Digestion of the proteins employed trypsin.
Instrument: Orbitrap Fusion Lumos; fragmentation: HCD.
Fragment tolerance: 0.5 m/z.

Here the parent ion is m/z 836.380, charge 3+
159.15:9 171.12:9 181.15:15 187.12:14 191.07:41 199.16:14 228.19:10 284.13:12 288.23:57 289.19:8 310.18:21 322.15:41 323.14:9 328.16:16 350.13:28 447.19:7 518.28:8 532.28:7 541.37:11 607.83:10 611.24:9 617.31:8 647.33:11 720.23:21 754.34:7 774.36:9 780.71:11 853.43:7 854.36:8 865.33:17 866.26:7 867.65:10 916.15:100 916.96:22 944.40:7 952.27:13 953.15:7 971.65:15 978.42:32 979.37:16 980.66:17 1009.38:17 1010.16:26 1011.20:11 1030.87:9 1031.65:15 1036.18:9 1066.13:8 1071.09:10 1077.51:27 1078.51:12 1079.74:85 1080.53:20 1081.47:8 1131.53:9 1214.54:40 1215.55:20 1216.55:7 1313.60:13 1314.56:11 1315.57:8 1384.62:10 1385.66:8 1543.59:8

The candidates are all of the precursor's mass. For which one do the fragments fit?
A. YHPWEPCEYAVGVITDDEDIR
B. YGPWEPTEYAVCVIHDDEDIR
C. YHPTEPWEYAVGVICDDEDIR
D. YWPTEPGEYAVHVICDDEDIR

D = YWPTEPGEYAVHVICDDEDIR. Tally of matched b and y ions: 4 for A, 8 for B, 8 for C and 18 for D.

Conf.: high
Ion assignments: immonium W 159.15, y2+ 288.23, a2+ 322.15, b2+ 350.13, b3+ 447.19, y4+ 532.28, y10++ 607.83, y16+++ 611.24, y5+ 647.33, y19+++ 720.23, b6+ or y13++ 774.36, y7+ 865.33, y7+ isotope 866.26, y15++ 867.65, y16++ 916.15, y17-H2O++ 971.65, y8+ 978.42, y8+ isotope 979.37, y17++ 980.66, y18++ 1030.87, y9+ 1077.51, y9+ isotope 1078.51, y19++ 1079.74, y10+ 1214.54, y10+ isotope 1215.55, y11+ 1313.60, y11+ isotope 1314.56, y12+ 1384.62, y12+ isotope 1385.66